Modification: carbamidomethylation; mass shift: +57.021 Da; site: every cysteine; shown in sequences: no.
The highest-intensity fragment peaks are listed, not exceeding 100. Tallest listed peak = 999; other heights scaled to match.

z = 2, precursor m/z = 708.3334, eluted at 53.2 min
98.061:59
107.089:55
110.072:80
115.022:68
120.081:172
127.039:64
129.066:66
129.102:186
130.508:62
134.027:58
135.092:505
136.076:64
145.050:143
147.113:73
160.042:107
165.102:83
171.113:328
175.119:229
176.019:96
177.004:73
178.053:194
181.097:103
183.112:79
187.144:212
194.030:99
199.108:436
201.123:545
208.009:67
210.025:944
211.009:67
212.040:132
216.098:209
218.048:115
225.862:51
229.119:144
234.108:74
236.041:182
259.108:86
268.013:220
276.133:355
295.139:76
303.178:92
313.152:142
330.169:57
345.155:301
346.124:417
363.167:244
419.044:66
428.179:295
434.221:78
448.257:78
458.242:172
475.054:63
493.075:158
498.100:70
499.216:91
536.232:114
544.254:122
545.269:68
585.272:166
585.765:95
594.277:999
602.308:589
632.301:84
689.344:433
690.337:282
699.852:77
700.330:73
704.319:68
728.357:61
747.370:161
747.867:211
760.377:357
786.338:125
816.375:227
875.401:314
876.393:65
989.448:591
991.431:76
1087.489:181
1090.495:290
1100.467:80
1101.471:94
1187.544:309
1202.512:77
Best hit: EVPTNDASPAMQR, secure, 99%
Mods: none
Calculated monoisotopic mass: 1414.6511 Da
Error: +0.8 ppm
Cleavages seen: 10 of 12
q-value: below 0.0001
Order not shown by the fragments: E1-V2, P9-A10
Peak labels:
- y1, 175.119
- y2, 303.178
- y3, 434.221
- y5, 602.308
- y6, 689.344
- y7, 760.377
- y8, 875.401
- y9, 989.448
- y10, 1090.495
- y11, 1187.544
- y11++, 594.277
- b2, 229.119
- y11-NH3++, 585.765
- a2, 201.123
- PTN-H2O internal, 295.139
- PTN internal, 313.152
- PTND internal, 428.179
- PTNDA internal, 499.216

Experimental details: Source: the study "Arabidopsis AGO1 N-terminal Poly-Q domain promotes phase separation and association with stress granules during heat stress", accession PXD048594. This sample is of Arabidopsis thaliana origin. GFP-AGO1 was immunoprecipitated from Arabidopsis seedlings after 1 h heat stress at 37°C and its interacting proteins were identified by mass spectrometry. Enrichment was measured against Col-0 and GFP-only control IPs. Sample details: material: seedlings, GFP immunoprecipitate. Digestion enzyme: trypsin. Tandem mass spectra were obtained on Q Exactive Plus.